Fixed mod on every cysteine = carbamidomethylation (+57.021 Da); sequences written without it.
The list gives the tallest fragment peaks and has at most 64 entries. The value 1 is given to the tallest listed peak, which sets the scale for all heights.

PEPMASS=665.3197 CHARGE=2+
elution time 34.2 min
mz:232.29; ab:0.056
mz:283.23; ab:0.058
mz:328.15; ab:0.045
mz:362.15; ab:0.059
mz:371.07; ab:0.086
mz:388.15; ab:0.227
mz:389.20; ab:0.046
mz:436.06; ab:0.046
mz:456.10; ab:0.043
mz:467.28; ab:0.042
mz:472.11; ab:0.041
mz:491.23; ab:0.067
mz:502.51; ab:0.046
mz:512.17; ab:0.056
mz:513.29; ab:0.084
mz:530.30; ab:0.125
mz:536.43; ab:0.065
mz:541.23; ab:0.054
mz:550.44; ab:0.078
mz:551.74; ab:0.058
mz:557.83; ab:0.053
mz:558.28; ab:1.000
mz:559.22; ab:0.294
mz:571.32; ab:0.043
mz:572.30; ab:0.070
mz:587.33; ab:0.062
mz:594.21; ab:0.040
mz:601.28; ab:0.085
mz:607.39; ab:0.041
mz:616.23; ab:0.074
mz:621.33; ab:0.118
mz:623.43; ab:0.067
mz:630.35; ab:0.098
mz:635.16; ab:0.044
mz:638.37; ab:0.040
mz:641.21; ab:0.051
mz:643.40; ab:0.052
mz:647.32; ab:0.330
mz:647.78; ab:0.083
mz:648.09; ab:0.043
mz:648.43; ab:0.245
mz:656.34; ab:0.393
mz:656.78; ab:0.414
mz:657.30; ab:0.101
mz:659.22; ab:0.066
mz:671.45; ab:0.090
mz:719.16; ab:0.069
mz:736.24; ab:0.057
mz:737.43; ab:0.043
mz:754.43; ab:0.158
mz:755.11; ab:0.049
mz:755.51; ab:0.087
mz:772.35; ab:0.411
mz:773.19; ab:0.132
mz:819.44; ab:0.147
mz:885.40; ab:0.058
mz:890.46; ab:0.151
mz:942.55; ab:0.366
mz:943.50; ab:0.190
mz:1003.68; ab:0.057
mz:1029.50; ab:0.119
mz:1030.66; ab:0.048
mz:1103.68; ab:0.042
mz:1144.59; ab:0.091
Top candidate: NADSPSSLPTQGR
Reliability: near certain
Other candidates: nothing close
Modified residues: none
Calculated monoisotopic mass: 1328.6321 Da
Precursor mass error: -5.4 ppm
Share of listed intensity explained: 52%
Backbone bonds with an ion: 6 of 12
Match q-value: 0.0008
Species: Prymnesium parvum
Precursor neutral mass: 1328.625 Da
Annotation:
558.28: y5
671.45: y6
942.55: y9
1029.50: y10
1144.59: y11
388.15: b4
572.30: b6
659.22: b7
772.35: b8
541.23: y5-NH3
283.23: b3-H2O
371.07: b4-NH3
467.28: b5-H2O
641.21: b7-H2O
754.43: b8-H2O
656.78: parent-H2O++
389.20: b4 iso1
559.22: y5 iso1
773.19: b8 iso1
943.50: y9 iso1
1030.66: y10 iso1

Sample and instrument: The biological source of the sample is Prymnesium parvum. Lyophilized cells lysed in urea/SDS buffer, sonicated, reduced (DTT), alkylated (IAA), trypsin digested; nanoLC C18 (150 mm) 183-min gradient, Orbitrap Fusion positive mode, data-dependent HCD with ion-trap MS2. Sample conditions: strain: 12B1; material: lyophilized cell pellet; extract: tryptic peptides (urea/SDS lysate). Digestion: trypsin. The mass spectrometer used was Orbitrap Fusion, with CID as the fragmentation method. Fragments were measured at unit resolution, so match them within 0.5 m/z.